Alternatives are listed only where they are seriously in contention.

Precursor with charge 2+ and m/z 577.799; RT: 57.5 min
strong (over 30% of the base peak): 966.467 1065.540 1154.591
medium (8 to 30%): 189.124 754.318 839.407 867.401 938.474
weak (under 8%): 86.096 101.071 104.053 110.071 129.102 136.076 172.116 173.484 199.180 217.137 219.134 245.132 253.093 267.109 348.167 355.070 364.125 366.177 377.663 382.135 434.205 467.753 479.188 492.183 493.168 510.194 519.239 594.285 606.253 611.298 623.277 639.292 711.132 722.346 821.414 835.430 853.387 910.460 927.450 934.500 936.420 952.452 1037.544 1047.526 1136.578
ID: MLQEHDLVVA
Reliability: 99%
Other candidates: n/a
PTMs: none; Molecular formula: C50H83N13O16S; Matched intensity: 87%; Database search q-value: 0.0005; Source protein: Cytoskeleton-associated protein 2-like (CKAP2L, Q8IYA6); Measured neutral mass: 1153.583 Da
Ion assignments:
- Imm-L/I, 86.096
- Imm-Q, 101.071
- Imm-M, 104.053
- Imm-H, 110.071
- y2, 189.124
- a2, 217.137
- b2, 245.132
- internal HD, 253.093
- internal EH, 267.109
- internal EHD-H2O, 364.125
- internal HDL, 366.177
- b6^2, 377.663
- internal EHD, 382.135
- b7^2, 434.205
- internal QEHD, 510.194
- a5, 611.298
- b5, 639.292
- b6, 754.318
- a7, 839.407
- b7, 867.401
- y8, 910.460
- a8, 938.474
- b8, 966.467
- a9, 1037.544
- b9-H2O, 1047.526
- b9, 1065.540
- p, 1154.591

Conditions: The specimen is from Homo sapiens. Experimental condition: run type: fraction series; strain: SK-N-MC expressing HLA-A*02:01; material: cells; health: Ewing sarcoma; treatment: untreated; extract: HLA class I peptides (bb7.2 immunoprecipitation); fraction: 9. The samples were not digested with a protease. Instrument = Orbitrap Fusion.